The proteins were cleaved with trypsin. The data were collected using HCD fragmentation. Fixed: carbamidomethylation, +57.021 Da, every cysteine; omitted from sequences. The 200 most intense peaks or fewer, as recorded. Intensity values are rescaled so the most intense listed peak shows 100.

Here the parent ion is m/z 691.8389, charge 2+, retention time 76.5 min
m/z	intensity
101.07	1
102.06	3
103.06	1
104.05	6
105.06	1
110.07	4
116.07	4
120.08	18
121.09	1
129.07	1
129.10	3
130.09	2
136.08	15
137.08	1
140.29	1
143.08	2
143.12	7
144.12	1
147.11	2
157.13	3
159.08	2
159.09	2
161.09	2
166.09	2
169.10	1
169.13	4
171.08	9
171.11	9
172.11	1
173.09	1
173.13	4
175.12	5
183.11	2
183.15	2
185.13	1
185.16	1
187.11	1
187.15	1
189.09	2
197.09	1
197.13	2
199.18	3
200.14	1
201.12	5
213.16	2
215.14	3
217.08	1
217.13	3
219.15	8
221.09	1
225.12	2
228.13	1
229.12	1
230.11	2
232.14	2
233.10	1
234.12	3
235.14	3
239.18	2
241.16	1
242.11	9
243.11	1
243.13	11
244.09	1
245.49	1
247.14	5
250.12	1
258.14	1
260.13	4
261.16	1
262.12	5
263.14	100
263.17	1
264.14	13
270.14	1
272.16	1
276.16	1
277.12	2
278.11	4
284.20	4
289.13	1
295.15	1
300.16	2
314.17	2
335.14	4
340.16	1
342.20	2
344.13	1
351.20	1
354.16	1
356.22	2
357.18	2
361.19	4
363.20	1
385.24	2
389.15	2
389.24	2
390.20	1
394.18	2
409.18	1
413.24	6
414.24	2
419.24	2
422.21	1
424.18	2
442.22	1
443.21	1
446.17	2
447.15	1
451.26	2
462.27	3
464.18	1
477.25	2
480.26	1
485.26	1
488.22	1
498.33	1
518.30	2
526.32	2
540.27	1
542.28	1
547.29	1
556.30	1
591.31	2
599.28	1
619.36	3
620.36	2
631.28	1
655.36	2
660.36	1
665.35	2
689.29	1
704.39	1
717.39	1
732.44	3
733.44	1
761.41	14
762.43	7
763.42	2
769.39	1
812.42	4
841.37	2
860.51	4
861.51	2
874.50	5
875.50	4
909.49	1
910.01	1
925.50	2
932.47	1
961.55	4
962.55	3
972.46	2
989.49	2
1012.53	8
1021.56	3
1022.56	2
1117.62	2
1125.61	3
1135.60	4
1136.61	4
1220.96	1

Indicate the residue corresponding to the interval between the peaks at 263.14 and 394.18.
The interval measures 131.04 and matches methionine (M), residue mass 131.04.

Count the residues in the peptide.
12 residues long.

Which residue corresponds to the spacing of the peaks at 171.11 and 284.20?
The gap equals 113.09 and corresponds to leucine or isoleucine (L/I), which has a residue mass of 113.08.

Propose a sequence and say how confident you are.
AVIELENYGMPF
Certainty: high

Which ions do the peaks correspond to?
166.09 -> y1; 263.14 -> y2; 394.18 -> y3; 171.11 -> b2; 284.20 -> b3; 413.24 -> b4; 526.32 -> b5; 655.36 -> b6; 932.47 -> b8; 989.49 -> b9; 972.46 -> b9-17; 143.12 -> a2; 385.24 -> a4; 498.33 -> a5; 185.16 -> internal VI-28; 213.16 -> internal VI; 215.14 -> internal IE-28; 221.09 -> internal YG; 225.12 -> internal IE-18; 243.13 -> internal IE; 244.09 -> internal EN; 250.12 -> internal NY-28; 278.11 -> internal NY; 335.14 -> internal NYG; 342.20 -> internal VIE; 356.22 -> internal IEL; 357.18 -> internal LEN; 464.18 -> internal ENYG; 485.26 -> internal IELE; 102.06 -> immonium E; 104.05 -> immonium M; 120.08 -> immonium F; 136.08 -> immonium Y; 105.06 -> immonium M 13C; 121.09 -> immonium F 13C; 137.08 -> immonium Y 13C; 144.12 -> a2 13C; 172.11 -> b2 13C; 264.14 -> y2 13C; 414.24 -> b4 13C

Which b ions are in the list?
b2, b3, b4, b5, b6, b8 and b9.

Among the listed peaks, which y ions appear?
y1, y2 and y3.

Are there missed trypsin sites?
The peptide contains none.